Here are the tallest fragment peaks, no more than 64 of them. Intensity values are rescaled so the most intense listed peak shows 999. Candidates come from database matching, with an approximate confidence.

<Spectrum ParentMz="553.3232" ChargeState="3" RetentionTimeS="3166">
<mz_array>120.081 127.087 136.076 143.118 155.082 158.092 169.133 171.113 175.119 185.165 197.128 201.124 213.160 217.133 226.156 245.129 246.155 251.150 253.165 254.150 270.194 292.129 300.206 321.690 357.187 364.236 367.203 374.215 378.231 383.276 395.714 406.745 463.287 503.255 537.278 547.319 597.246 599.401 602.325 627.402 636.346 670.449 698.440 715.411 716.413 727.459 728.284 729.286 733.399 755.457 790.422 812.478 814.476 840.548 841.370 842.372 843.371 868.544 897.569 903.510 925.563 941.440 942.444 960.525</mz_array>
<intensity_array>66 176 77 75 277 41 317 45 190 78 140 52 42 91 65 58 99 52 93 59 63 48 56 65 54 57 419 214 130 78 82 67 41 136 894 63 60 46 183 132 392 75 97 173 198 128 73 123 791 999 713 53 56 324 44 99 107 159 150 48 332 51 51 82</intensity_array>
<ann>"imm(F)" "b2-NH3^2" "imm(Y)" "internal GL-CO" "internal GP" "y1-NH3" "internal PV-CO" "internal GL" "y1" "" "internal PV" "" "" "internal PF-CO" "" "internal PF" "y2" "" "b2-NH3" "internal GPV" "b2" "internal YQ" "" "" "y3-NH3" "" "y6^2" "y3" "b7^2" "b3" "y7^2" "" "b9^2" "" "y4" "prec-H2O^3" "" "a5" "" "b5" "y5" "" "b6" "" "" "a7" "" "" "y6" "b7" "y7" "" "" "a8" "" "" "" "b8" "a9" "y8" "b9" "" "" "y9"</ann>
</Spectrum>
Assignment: LRIPFAGLGPVYQAR
ID confidence: secure, 99%
Lower-ranked matches: none
Mods: none
Chemical formula: C78H124N22O18
Precursor mass error: +0.8 ppm
Source protein: Uncharacterized protein (FRAAL6041, Q0RD09)
Taxon: Frankia alni
Precursor neutral mass: 1656.948 Da
Another precursor seems to contribute: HLC(cam)ADMLVLVEQAR [z=3] - 251.150 (b2), 503.255 (y4), 597.246 (b5), 602.325 (y5), 715.411 (y6), 728.284 (b6), 814.476 (y7), 841.370 (b7)

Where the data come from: organism=Frankia alni ACN14a. Sample conditions: strain: ACN14a. The proteins underwent trypsin digestion. Instrument of acquisition: Q Exactive.